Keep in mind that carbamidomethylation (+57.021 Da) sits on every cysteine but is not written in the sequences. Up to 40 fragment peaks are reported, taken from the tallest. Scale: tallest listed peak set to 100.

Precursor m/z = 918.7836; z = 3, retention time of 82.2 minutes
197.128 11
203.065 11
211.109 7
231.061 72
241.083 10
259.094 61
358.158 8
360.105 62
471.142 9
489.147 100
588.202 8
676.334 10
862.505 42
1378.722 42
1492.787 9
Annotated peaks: 489.147 (b4) | 231.061 (b2) | 360.105 (b3) | 259.094 (EE internal) | 862.505 (y7) | 1378.722 (y13) | 203.065 (a2) | 197.128 (VP internal) | 241.083 (EE-18 internal) | 676.334 (PVYSTQ internal) | 358.158 (EEV internal)
Interpretation: DDEEVPVYSTQITGATADPVKDYLK, tentative, 60%
Neutral mass: 2753.329 Da

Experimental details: The sample was sourced from Microbacterium sp. Sample conditions: strain: HG3. Digest: trypsin. Instrument of acquisition: Q Exactive HF.